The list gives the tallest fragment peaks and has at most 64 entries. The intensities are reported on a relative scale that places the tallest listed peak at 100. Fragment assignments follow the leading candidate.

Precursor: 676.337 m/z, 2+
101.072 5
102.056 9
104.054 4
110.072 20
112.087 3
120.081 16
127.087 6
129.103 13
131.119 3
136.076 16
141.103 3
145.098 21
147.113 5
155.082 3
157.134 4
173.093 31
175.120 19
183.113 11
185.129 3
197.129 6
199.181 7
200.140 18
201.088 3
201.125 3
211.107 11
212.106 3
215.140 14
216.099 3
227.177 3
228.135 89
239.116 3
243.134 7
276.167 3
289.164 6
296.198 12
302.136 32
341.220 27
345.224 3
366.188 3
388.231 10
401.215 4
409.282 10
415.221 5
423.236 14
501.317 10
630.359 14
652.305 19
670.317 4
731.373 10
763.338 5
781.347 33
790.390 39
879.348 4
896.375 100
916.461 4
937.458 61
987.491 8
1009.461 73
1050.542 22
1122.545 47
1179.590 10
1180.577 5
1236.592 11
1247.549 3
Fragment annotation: y(1) at 175.120, y(2) at 289.164, y(3) at 388.231, y(4) at 501.317, y(5) at 630.359, y(6) at 790.390, y(7) at 937.458, y(8) at 1050.542, y(9) at 1179.590, b(2) at 173.093, b(3) at 302.136, b(4) at 415.221, b(2)-H2O at 155.082, a(2) at 145.098, imm E at 102.056, imm R-NH3 at 112.087, imm F at 120.081
Likeliest peptide: TAELFC(+57.02)EIVNR
Conf.: 99%
Mods: carbamidomethylation on C6
Calculated monoisotopic mass: 1350.6602 Da
Matched intensity: 32%
Order not fixed by the main ion series: T1-A2

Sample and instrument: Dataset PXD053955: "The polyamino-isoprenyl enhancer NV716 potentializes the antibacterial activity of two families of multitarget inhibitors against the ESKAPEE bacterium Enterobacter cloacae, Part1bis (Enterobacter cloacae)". Sample species: Enterobacter cloacae. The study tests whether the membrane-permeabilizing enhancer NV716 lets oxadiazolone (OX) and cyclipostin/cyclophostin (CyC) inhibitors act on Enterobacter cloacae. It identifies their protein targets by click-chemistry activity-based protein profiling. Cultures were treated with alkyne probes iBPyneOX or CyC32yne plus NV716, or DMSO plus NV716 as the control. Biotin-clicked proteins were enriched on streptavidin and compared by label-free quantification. The sample: strain: ATCC 23355; material: cell lysate; extract: streptavidin enrichment of click-labelled proteins. Digest: trypsin. Spectrometer: Q Exactive Plus. Where isotope peaks gave a fragment's charge, it was converted to its singly charged m/z.